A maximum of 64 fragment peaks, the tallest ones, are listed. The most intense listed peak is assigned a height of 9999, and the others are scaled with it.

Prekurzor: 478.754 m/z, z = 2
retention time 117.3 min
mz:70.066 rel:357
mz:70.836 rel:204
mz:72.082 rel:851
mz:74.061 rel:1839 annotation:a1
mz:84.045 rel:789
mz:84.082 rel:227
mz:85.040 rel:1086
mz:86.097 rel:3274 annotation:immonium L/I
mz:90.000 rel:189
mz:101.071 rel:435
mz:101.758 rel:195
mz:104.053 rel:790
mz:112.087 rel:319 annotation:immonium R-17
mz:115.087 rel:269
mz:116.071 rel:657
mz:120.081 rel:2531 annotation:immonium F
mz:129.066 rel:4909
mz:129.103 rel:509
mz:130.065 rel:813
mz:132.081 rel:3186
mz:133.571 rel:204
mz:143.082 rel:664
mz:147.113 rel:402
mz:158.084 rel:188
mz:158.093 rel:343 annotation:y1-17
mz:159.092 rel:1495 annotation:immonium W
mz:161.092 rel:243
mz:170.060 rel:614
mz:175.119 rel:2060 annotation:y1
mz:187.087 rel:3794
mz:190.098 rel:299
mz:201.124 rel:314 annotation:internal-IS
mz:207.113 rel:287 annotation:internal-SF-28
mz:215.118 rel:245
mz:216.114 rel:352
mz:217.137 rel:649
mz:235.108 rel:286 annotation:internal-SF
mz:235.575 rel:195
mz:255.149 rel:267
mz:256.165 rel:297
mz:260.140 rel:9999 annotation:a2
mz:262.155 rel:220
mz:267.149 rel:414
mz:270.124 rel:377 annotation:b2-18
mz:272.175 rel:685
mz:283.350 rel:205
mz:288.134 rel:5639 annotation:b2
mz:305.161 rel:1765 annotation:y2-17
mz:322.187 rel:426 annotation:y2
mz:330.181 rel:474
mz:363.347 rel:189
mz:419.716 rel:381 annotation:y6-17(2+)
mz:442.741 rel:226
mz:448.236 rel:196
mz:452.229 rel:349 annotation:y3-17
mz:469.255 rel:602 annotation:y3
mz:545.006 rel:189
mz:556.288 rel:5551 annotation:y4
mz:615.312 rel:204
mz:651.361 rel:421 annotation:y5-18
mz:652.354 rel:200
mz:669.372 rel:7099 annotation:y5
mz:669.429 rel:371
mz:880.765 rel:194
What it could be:
1) TWISFFR (confidence 99%)
Modifications: none
Chemical formula: C48H65N11O10
Calculated mass: 955.4916 Da
Matched intensity: 62%
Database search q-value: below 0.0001
Measured neutral mass: 955.493 Da

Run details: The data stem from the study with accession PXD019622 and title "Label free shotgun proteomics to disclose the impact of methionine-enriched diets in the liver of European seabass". The sample originates from Dicentrarchus labrax. Sample conditions: material: liver; time: 85 days of feeding. The proteins were cleaved with trypsin. Note that the instrument was Q Exactive.